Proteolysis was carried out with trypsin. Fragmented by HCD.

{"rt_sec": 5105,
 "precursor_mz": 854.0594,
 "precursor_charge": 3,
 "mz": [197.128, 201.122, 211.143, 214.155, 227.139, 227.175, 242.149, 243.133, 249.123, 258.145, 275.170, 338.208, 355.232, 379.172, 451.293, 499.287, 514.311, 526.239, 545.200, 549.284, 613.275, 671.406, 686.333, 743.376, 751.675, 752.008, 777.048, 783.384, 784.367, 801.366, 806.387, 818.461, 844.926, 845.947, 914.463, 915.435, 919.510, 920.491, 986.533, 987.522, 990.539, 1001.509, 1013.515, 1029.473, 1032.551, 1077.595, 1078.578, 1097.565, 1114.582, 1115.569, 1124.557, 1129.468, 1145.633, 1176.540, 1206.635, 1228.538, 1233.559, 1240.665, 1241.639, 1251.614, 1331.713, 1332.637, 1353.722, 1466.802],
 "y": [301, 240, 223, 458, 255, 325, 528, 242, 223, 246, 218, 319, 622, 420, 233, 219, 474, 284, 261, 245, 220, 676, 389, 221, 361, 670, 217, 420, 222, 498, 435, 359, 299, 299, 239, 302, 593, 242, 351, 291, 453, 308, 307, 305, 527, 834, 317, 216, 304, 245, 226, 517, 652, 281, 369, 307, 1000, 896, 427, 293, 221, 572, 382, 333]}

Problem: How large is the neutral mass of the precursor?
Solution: 2559.156 Da, i.e. (m/z − 1.00728) × 3.

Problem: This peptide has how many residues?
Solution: Residue count: 22.

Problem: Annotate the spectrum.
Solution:
int(LGA) 242.149
int(SLG) 258.145
b3 379.172
b4 526.239
y4 549.284
b5 613.275
y5 686.333
b7 783.384
y6 801.366
y7 914.463
y8 1029.473
b10 1129.468
y9 1176.540
b11 1228.538
y10 1233.559
y11 1332.637

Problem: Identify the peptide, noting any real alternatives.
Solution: {"[+42.0106]-AQHFSLGAC[+57.0215]DVVGFDLDHTLC[+57.0215]R": "99%"}

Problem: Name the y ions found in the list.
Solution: y4, y5, y6, y7, y8, y9, y10 and y11.

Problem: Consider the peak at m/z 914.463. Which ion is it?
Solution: You are looking at y7 at m/z 914.463, which corresponds to the last 7 residues (LDHTLCR), charge 1+.

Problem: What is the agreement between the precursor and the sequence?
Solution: Since the calculated m/z is 854.0618, the error works out to -2.8 ppm.

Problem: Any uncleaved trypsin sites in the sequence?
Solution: Zero missed sites.